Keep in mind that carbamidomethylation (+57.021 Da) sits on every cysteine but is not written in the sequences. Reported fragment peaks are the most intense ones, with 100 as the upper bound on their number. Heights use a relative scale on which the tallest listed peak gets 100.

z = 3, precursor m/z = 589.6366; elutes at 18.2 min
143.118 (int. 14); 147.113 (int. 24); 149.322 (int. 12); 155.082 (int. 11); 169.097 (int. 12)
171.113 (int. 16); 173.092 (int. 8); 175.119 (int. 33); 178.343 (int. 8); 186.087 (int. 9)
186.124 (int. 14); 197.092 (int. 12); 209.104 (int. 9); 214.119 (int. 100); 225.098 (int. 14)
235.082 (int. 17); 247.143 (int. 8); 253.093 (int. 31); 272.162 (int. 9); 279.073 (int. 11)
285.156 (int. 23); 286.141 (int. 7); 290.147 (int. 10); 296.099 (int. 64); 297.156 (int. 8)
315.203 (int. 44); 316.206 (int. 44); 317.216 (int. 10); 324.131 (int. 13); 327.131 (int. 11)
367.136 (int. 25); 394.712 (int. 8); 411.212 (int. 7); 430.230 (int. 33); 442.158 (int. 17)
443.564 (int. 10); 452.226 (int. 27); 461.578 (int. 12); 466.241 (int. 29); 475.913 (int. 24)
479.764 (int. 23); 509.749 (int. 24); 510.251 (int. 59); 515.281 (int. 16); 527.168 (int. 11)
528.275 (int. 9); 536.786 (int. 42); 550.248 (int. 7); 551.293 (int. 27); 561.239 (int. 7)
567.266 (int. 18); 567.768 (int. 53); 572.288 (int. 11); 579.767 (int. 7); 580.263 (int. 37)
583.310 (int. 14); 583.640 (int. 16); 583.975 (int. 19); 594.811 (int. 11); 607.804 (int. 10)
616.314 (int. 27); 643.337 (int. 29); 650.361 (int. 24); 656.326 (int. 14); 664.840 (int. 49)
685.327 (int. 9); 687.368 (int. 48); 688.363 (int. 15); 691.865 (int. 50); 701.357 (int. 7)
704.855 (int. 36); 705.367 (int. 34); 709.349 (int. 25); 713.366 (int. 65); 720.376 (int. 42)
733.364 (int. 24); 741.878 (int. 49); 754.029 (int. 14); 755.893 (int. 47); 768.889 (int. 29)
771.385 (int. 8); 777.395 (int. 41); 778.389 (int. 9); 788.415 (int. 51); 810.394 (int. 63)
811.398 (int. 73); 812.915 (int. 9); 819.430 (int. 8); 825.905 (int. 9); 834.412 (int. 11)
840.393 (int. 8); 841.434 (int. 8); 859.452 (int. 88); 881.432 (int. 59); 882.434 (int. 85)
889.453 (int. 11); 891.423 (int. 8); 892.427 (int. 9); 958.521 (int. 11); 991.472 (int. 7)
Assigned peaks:
y1: 175.119
y4: 466.241
y10^2+: 616.314
y11^2+: 664.840
y12^2+: 713.366
y13^2+: 741.878
y14^2+: 777.395
y15^2+: 834.412
b2: 214.119
b3: 285.156
y8-H2O^2+: 510.251
y10-NH3^2+: 607.804
y11-NH3^2+: 656.326
y12-NH3^2+: 704.855
y13-NH3^2+: 733.364
y14-NH3^2+: 768.889
y15-NH3^2+: 825.905
b2-NH3: 197.092
a2: 186.124
Likeliest peptide: VNAGPPPPK[Carbamyl]REDGFSR
Estimated probability: 70%
Precursor neutral mass: 1765.888 Da

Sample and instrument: Species: Arabidopsis thaliana. Experimental condition: material: whole seedlings; time: 11 days old. Proteolysis: trypsin. MS instrument: Orbitrap Fusion Lumos | fragmentation: HCD.